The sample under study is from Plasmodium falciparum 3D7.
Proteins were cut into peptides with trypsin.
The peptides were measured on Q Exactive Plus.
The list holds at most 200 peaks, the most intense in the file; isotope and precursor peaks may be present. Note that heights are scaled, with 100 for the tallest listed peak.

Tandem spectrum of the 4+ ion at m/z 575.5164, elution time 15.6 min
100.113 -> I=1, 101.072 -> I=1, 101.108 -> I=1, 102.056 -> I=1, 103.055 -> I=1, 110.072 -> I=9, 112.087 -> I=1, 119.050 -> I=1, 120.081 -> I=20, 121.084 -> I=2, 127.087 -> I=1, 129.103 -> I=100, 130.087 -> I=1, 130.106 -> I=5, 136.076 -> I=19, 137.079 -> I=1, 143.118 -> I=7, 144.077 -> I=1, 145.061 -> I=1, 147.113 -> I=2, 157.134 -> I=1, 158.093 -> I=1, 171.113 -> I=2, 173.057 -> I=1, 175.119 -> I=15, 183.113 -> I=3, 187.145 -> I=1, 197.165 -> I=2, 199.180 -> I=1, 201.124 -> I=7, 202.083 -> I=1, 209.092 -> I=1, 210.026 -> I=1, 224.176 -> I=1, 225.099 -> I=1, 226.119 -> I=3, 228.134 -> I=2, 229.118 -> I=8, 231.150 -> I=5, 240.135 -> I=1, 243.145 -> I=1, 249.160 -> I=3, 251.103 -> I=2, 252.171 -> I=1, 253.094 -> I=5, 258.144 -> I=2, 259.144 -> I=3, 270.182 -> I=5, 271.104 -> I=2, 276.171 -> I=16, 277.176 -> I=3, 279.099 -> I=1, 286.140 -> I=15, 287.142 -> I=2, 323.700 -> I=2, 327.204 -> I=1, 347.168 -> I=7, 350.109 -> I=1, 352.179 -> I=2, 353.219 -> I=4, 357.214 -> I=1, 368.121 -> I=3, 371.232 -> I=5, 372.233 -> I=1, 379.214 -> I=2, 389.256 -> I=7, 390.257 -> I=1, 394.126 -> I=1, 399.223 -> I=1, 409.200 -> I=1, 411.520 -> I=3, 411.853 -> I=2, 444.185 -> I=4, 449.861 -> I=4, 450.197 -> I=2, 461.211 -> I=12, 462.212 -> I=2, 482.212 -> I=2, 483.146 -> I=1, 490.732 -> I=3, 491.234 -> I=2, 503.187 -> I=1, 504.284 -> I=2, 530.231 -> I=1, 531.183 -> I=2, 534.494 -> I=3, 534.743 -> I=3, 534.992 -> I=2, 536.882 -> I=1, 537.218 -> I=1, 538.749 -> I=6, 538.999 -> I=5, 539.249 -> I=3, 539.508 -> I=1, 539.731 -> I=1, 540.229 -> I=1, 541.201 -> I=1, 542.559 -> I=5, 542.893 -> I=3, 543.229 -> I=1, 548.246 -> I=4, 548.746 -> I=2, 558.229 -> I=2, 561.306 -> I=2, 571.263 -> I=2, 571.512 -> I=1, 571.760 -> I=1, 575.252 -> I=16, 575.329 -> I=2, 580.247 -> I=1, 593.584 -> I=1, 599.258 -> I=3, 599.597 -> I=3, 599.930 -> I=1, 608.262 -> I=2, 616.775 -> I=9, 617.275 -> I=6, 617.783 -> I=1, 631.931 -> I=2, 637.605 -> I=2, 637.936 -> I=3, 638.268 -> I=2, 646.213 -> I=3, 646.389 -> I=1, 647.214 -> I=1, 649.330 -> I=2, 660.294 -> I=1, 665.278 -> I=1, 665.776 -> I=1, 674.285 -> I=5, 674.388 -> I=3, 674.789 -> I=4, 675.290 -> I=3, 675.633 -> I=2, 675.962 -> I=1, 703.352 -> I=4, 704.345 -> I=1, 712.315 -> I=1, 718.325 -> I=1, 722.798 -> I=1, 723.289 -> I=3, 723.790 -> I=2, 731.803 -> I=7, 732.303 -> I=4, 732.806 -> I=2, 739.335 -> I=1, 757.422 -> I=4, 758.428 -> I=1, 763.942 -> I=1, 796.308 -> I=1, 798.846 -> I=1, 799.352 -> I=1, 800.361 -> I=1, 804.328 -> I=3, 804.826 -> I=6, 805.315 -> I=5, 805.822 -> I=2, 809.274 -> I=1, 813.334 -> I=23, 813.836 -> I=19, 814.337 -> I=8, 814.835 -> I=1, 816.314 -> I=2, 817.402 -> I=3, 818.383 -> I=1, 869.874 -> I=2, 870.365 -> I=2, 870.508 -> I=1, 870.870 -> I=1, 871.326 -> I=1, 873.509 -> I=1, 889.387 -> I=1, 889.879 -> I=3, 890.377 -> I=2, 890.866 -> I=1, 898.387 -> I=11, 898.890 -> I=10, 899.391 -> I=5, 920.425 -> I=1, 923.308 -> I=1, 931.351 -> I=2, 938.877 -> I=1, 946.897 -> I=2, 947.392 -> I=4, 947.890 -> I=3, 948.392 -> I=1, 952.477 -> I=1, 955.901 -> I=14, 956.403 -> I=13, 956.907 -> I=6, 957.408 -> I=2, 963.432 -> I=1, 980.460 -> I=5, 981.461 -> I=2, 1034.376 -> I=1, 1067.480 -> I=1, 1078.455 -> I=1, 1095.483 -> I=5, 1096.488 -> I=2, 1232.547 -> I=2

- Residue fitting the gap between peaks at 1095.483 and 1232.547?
  Observed 137.064, residue mass 137.059, matched to histidine (H).

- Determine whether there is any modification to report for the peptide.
  No reportable modification.

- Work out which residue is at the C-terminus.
  Arginine, symbol R.

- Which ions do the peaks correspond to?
  - immonium K, 101.108
- immonium H, 110.072
- immonium R-NH3, 112.087
- immonium F, 120.081
- immonium F+i, 121.084
- immonium Y, 136.076
- immonium Y+i, 137.079
- internal GI-CO, 143.118
- internal DG-CO, 145.061
- y1-NH3, 158.093
- internal GI, 171.113
- internal DG, 173.057
- y1, 175.119
- internal ID-CO, 201.124
- internal DH-CO, 225.099
- internal ID, 229.118
- internal NK, 243.145
- internal YD-CO, 251.103
- internal DH, 253.094
- b2-NH3, 259.144
- b2, 276.171
- b2+i, 277.176
- internal YD, 279.099
- internal IDG, 286.140
- internal IDG+i, 287.142
- y3, 347.168
- y6²⁺, 352.179
- internal KID, 357.214
- internal DDH, 368.121
- b3, 389.256
- b3+i, 390.257
- internal YDD, 394.126
- internal IDGI, 399.223
- y7²⁺, 409.200
- y10³⁺, 411.520
- y10³⁺+i, 411.853
- y4-NH3, 444.185
- y11³⁺, 449.861
- y11³⁺+i, 450.197
- y4, 461.211
- y4+i, 462.212
- internal DDHD, 483.146
- y8²⁺, 490.732
- y8²⁺+i, 491.234
- b4, 504.284
- internal YDDH, 531.183
- y18⁴⁺, 538.749
- y18⁴⁺+i, 538.999
- y18⁴⁺+2i, 539.249
- y9-NH3²⁺, 539.731
- y9-NH3²⁺+i, 540.229
- y13³⁺, 542.559
- y13³⁺+i, 542.893
- y13³⁺+2i, 543.229
- y9²⁺, 548.246
- y9²⁺+i, 548.746
- y5-NH3, 558.229
- b5, 561.306
- p-NH3⁴⁺, 571.263
- p-NH3⁴⁺+i, 571.512
- p-NH3⁴⁺+2i, 571.760
- y15³⁺, 599.258
- y15³⁺+i, 599.597
- y15³⁺+2i, 599.930
- y10-NH3²⁺, 608.262
- y10²⁺, 616.775
- y10²⁺+i, 617.275
- y16³⁺, 637.605
- y16³⁺+i, 637.936
- y16³⁺+2i, 638.268
- a6, 646.389
- b11²⁺, 660.294
- y11-H2O²⁺, 665.278
- y11-NH3²⁺, 665.776
- y11²⁺, 674.285
- b6, 674.388
- y11²⁺+i, 674.789
- y11²⁺+2i, 675.290
- y6, 703.352
- y12-H2O²⁺, 722.798
- y12-NH3²⁺, 723.289
- y12-NH3²⁺+i, 723.790
- y12²⁺, 731.803
- y12²⁺+i, 732.303
- y12²⁺+2i, 732.806
- y13-H2O²⁺, 804.328
- y13-NH3²⁺, 804.826
- y13²⁺, 813.334
- y13²⁺+i, 813.836
- y13²⁺+2i, 814.337
- y13²⁺+3i, 814.835
- y14²⁺, 869.874
- y15-H2O²⁺, 889.387
- y15-NH3²⁺, 889.879
- y15-NH3²⁺+i, 890.377
- y15²⁺, 898.387
- y15²⁺+i, 898.890
- y15²⁺+2i, 899.391
- y16-H2O²⁺, 946.897
- y16-NH3²⁺, 947.392
- y16-NH3²⁺+i, 947.890
- y16-NH3²⁺+2i, 948.392
- b8, 952.477
- y16²⁺, 955.901
- y16²⁺+i, 956.403
- y16²⁺+2i, 956.907
- y16²⁺+3i, 957.408
- y8-NH3, 963.432
- y8, 980.460
- y8+i, 981.461
- y18-H2O²⁺, 1067.480
- y9-NH3, 1078.455
- y9, 1095.483
- y9+i, 1096.488
- y10, 1232.547

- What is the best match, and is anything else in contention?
  FKIDGIYDDHDYNKNNGDR
Probability: 0.99